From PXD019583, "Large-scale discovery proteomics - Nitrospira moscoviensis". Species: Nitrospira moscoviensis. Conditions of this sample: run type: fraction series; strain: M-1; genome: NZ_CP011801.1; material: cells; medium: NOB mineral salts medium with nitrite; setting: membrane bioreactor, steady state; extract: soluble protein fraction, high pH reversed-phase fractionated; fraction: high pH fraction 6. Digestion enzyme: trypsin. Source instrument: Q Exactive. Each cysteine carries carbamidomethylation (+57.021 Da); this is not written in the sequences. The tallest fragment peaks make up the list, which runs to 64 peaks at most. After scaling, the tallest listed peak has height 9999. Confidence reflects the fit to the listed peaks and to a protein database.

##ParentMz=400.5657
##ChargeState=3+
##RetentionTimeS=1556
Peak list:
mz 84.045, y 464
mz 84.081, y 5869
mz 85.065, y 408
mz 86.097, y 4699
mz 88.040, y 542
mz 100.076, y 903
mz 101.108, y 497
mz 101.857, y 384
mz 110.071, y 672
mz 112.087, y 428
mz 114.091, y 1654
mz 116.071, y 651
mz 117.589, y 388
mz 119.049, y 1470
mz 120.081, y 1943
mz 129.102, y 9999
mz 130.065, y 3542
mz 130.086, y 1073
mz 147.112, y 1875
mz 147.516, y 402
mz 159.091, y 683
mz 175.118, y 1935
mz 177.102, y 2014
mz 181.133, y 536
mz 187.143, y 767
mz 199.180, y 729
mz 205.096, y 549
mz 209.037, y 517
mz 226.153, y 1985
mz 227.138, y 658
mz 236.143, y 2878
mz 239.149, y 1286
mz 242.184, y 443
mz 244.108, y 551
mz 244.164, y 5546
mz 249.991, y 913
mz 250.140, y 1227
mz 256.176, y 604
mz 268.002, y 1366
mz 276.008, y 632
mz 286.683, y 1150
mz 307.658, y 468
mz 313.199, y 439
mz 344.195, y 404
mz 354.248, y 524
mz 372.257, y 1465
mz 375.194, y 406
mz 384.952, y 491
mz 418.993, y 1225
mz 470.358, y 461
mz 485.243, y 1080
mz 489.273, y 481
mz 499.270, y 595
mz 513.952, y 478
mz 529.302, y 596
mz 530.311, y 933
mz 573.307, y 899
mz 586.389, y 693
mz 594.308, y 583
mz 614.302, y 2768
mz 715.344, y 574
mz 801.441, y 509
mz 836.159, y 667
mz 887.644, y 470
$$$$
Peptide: VRGWDTLKPK
P(correct): 99%
Chemical formula: C55H90N16O14
Mass error: -5.8 ppm
Share of listed intensity explained: 57%
Bond coverage: 8 of 9
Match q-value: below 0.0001
Protein: Ribonuclease D (rnd, A0A0K2GC38)
Position in protein: 209-218
Measured neutral mass: 1198.675 Da
Annotation: 84.081 [imm K-NH3], 86.097 [imm L/I], 88.040 [imm D], 101.108 [imm K], 112.087 [imm R-NH3], 120.081 [b_2-NH3(2+)], 129.102 [y_1-H2O], 130.086 [y_1-NH3], 147.112 [y_1], 159.091 [imm W], 226.153 [y_2-H2O], 227.138 [y_2-NH3], 239.149 [b_2-NH3], 244.164 [y_2], 250.140 [b_4(2+)], 256.176 [b_2], 307.658 [b_5(2+)], 313.199 [b_3], 354.248 [y_3-H2O], 372.257 [y_3], 499.270 [b_4], 586.389 [y_5], 614.302 [b_5], 715.344 [b_6]